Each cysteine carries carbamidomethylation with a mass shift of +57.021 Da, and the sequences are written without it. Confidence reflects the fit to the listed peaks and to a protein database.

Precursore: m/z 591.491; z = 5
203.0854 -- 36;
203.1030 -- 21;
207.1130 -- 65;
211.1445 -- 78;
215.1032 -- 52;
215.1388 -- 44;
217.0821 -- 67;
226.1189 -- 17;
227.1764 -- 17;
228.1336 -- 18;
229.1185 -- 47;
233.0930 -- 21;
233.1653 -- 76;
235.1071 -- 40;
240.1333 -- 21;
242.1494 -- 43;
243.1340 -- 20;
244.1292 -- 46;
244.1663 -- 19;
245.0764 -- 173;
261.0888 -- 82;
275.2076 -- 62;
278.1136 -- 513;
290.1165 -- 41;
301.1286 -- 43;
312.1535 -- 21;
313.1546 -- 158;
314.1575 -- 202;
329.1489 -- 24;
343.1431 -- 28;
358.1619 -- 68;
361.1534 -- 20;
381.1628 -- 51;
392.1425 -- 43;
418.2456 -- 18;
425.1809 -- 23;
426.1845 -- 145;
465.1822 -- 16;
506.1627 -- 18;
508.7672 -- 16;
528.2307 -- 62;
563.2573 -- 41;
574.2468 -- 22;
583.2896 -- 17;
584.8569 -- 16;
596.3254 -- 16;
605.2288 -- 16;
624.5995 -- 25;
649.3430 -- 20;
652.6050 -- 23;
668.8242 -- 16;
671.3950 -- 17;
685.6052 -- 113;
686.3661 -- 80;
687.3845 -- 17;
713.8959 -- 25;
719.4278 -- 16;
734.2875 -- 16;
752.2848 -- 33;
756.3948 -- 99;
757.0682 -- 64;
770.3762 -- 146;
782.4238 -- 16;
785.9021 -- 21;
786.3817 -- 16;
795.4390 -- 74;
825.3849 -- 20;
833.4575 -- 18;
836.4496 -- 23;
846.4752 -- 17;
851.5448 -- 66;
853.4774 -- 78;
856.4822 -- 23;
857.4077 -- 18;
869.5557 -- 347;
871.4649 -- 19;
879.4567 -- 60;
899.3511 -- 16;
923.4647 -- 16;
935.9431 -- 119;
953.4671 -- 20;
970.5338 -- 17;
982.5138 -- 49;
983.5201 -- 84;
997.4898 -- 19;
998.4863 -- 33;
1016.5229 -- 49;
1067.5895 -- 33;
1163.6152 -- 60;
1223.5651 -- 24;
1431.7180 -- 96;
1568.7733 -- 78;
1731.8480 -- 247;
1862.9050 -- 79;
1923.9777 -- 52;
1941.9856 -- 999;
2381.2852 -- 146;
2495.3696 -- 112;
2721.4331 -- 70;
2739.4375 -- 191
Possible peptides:
* SAMAFDEFLPIYHSVTQHCLTTEKK	0.99
Elemental formula: C132H201N33O40S2; Monoisotopic mass: 2952.4150 Da; Protein's organism: Nematostella vectensis; Observed mass: 2952.419 Da; Order not fixed by the main ion series: S1-M3, F5-E7, P10-I11, S14-Q17, L20-E23
Matched peaks:
  1941.9856 y16+
  1731.8480 y14+
  1431.7180 y12+
  1568.7733 y13+
  275.2076 y2+
  879.4567 y7+
  1923.9777 y16-H2O+
  1016.5229 y8+
  392.1425 FDE internal
  290.1165 b3+
  752.2848 b7+
  343.1431 b4-H2O+
  361.1534 b4+
  857.4077 y14-H2O++
  899.3511 b8+
  465.1822 MAFD internal
  605.2288 b6-H2O+
  734.2875 b7-H2O+
  508.7672 y8++
  719.4278 y6+

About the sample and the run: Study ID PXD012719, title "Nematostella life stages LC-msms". The analysed material came from Nematostella vectensis. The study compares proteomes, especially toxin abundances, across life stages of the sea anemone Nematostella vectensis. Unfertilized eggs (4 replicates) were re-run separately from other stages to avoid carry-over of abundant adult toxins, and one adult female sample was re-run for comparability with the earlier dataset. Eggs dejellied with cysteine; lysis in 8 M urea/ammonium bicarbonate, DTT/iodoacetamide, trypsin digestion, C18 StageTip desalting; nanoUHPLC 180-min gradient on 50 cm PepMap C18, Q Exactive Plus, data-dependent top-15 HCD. The digest was prepared with trypsin. These are deconvoluted peaks, so an ion of higher charge, the precursor included, can appear at its 1+ m/z.